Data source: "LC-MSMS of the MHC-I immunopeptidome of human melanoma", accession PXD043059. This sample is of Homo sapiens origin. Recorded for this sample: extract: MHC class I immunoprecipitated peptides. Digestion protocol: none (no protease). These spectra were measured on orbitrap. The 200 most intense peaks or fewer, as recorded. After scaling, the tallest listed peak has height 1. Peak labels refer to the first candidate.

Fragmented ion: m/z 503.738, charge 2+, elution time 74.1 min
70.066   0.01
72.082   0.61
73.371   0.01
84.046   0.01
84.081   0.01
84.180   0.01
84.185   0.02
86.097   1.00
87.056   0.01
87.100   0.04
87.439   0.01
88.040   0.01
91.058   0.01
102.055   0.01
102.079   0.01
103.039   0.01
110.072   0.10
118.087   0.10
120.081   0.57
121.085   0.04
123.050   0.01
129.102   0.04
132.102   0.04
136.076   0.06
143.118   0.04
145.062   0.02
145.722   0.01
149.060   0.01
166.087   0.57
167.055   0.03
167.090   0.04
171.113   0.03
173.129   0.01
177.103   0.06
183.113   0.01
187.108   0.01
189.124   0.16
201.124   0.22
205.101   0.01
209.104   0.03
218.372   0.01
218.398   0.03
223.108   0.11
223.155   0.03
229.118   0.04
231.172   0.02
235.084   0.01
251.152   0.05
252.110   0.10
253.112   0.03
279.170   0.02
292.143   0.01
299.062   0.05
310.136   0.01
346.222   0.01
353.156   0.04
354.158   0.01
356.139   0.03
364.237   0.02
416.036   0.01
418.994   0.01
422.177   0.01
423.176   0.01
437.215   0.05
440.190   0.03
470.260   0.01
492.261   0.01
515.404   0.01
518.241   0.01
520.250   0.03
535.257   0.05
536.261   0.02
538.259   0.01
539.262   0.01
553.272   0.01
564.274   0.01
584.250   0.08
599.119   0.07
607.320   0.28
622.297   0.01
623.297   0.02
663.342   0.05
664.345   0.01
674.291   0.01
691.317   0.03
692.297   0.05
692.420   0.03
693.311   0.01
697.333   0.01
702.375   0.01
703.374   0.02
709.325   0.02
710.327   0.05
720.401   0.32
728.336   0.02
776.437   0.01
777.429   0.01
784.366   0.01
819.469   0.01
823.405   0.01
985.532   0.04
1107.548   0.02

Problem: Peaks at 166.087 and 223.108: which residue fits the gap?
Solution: The gap amounts to 57.021; the matching residue is glycine (G) at residue mass 57.021.

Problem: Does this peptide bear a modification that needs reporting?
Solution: Yes, modified as follows: oxidation on M5.

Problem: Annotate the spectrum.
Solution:
166.09	y1
223.11	y2
229.12	b2
437.22	b4
584.25	b5
697.33	b6
784.37	b7
520.25	b5-CH4SO
88.04	a1
201.12	a2
145.06	internal-SG
209.10	internal-AH
356.14	internal-AHM[+15.9949]
86.10	imm(L/I)
110.07	imm(H)
120.08	imm(F)
87.10	imm(L/I) isotope
121.09	imm(F) isotope
167.09	y1 isotope

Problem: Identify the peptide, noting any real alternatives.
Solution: DIAHM[+15.9949]ISGF [0.99]

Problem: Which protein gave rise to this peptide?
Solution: Proteasome subunit beta type-4 (PSMB4, P28070), residues 255 to 263.

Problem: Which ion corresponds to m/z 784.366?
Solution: m/z 784.366 is identified as b7, representing the first 7 residues (DIAHMIS), charge 1+.

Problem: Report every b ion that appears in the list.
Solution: b2, b4, b5, b6 and b7.